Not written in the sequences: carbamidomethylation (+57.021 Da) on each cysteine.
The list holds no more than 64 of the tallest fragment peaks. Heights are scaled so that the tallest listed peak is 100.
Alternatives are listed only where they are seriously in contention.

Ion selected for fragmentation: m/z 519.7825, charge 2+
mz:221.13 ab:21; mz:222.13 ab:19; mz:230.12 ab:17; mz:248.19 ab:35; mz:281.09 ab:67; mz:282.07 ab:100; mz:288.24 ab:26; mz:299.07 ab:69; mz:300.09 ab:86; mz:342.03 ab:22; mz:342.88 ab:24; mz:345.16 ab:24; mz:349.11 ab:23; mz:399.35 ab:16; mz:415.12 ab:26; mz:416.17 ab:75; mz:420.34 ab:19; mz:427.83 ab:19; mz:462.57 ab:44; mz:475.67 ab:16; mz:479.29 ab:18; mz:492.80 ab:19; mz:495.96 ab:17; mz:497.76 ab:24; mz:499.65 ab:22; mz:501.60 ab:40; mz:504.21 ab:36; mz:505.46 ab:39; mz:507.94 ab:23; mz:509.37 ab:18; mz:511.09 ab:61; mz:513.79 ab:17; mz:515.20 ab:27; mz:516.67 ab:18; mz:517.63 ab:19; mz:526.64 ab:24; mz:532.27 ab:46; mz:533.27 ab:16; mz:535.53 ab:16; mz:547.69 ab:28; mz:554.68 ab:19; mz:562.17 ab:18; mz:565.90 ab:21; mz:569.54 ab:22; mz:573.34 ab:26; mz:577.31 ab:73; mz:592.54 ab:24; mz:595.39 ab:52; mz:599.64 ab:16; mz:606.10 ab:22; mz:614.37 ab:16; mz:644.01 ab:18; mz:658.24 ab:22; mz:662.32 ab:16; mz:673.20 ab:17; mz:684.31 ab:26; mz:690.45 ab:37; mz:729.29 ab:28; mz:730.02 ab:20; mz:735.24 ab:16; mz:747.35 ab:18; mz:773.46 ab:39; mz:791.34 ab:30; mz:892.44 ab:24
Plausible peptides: {"FRTGDITTK": "confident"}
Mods: none
Elemental formula: C45H75N13O15
Calculated monoisotopic mass: 1037.5506 Da
Precursor error: -0.1 ppm
Intensity explained: 20%
Cleavages seen: 6 of 8
Protein match: Propionyl-CoA carboxylase alpha chain, mitochondrial (pcca-1, Q19842)
Position in protein: 480-488
Assigned peaks: 577.31 (y5) | 511.09 (p-H2O^2+) | 462.57 (y4) | 773.46 (b7-H2O) | 690.45 (b6) | 248.19 (y2) | 791.34 (b7) | 892.44 (b8) | 349.11 (y3) | 735.24 (y7)

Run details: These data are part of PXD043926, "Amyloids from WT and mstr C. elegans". The sample analysed here came from Caenorhabditis elegans. The study profiles the amyloid proteome of Caenorhabditis elegans, comparing wild-type (N2) worms with an mstr strain. Amyloids were enriched from young adult worms and analysed by bottom-up proteomics. Sample conditions: strain: N2; genotype: wild type; material: whole worms; time: young adult; extract: amyloid enrichment (water-recovered, NaCl-precipitated insoluble fraction). Protease used: trypsin. Spectra were recorded on Orbitrap Fusion Lumos using HCD fragmentation. Fragments were measured at unit resolution, so match them within 0.5 m/z.